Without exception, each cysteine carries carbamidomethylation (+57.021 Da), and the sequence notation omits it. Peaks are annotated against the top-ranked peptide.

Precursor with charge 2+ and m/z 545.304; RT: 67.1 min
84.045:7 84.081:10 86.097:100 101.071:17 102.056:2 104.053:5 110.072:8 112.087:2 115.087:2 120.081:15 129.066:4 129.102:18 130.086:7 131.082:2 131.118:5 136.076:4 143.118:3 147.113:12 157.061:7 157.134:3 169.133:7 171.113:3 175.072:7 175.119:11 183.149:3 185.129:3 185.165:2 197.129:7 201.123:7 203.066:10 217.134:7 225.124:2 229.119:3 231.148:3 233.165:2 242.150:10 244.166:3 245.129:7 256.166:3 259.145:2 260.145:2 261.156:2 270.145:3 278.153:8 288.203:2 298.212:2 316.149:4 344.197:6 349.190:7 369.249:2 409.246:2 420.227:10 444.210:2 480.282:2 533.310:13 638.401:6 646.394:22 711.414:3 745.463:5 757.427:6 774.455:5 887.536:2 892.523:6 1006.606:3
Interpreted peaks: y1 +K at 147.113, y2 +M at 278.153, y3 +A at 349.190, y4 +A at 420.227, y5 +L at 533.310, y6 +L at 646.394, y7 +Q at 774.455, y8 +L at 887.536, b2 +SD at 203.066, b3 +L at 316.149, b4 +Q at 444.210, y1-18 at 129.102, y1-17 at 130.086, y2-18 at 260.145, y7-17 at 757.427, a2 at 175.072, int(LA-28) at 157.134, int(LA) at 185.129, int(DL-28) at 201.123, int(DL) at 229.119, int(LQ) at 242.150, int(LAA) at 256.166, int(LLA) at 298.212, int(LLAA) at 369.249, imm Q-17 at 84.045, imm K-17 at 84.081, imm L/I at 86.097, imm Q at 101.071, imm M at 104.053
Matches:
1. SDLQLLAAMK 99%
PTMs: none
Chemical formula: C47H84N12O15S
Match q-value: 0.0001
From protein: Tetratricopeptide repeat protein (MXAN_3438, Q1D6T8)
Species: Myxococcus xanthus
Observed mass: 1088.593 Da
Order taken from the database: S1-D2

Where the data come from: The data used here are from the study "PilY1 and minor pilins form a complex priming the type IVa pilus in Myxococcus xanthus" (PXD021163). Source organism: Myxococcus xanthus DK 1622. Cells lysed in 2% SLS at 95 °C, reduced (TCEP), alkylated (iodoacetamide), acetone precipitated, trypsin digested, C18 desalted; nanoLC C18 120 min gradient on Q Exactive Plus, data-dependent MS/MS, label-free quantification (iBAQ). The sample: strain: DK1622 derivative. The protease here was trypsin.